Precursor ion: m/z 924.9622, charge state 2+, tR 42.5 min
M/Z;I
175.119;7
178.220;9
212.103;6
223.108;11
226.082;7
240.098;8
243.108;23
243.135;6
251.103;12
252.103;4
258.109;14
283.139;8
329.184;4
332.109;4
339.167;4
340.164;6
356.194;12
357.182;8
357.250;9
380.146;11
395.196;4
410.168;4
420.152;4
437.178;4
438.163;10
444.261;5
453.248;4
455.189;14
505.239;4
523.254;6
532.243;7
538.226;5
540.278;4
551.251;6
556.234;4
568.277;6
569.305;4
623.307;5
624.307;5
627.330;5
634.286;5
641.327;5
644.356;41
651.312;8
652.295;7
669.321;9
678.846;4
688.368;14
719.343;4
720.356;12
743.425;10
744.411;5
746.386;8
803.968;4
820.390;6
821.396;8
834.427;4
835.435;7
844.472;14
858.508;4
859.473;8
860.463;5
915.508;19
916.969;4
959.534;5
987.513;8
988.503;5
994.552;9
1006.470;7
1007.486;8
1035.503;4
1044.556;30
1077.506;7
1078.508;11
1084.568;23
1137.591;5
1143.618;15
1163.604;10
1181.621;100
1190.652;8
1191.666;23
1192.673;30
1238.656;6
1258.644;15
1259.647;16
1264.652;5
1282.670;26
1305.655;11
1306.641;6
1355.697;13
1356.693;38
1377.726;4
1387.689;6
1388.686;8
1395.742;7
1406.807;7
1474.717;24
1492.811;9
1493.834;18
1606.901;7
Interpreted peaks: 175.119 -> y1; 644.356 -> y5; 743.425 -> y6; 844.472 -> y7; 915.508 -> y8; 1044.556 -> y9; 1143.618 -> y10; 1258.644 -> y11; 1387.689 -> y12; 1474.717 -> y13; 627.330 -> y5-17; 258.109 -> b3-18; 332.109 -> int(SED); 1259.647 -> y11 iso1; 1388.686 -> y12 iso1
Peptide: SSTVSEDVEATVPMLQR
Posterior probability: 90%
Mods: none | Monoisotopic mass: 1847.8935 Da | Precursor mass error: +8.8 ppm | Matched intensity: 22% | Backbone bonds with an ion: 10 of 16

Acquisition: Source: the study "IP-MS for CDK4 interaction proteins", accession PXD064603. Biological source: Homo sapiens. Sample details: strain: HEK-293T; material: cells; genotype: Flag-CDK4 overexpression; treatment: anti-Flag immunoprecipitation; time: 48 h after transfection; extract: Flag M2-agarose pull-down, SDS-PAGE. Digest: trypsin. Acquired on Orbitrap Fusion Lumos with HCD.